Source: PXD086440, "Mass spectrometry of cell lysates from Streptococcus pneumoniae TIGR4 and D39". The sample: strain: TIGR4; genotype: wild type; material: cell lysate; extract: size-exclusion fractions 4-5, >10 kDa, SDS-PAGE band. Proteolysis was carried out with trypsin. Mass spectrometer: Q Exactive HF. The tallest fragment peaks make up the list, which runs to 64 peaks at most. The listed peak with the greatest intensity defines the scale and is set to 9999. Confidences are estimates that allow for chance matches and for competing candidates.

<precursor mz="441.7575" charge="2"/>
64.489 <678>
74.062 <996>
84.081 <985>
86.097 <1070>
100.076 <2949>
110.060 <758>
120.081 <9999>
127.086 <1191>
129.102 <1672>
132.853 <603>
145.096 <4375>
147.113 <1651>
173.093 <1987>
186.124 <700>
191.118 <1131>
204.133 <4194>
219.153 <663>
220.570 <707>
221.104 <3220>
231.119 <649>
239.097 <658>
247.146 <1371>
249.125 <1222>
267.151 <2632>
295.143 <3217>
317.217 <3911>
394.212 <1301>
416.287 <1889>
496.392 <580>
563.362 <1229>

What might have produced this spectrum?
ATFFVLGK
Estimated confidence: almost certain, 99%

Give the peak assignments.
147.113 (y1 +K), 204.133 (y2 +G), 317.217 (y3 +L), 416.287 (y4 +V), 563.362 (y5 +F), 173.093 (b2 +AT), 129.102 (y1-H2O), 186.124 (y2-H2O), 145.096 (a2), 247.146 (int(FV)), 249.125 (int(TF)), 267.151 (int(FF-CO)), 295.143 (int(FF)), 394.212 (int(FFV)), 74.062 (imm T), 84.081 (imm K-NH3), 86.097 (imm L/I), 120.081 (imm F)

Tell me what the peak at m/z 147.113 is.
At m/z 147.113: y1, corresponding to the last residue (K), charge 1+.

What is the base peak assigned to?
At m/z 120.081: imm F, corresponding to the immonium ion of phenylalanine.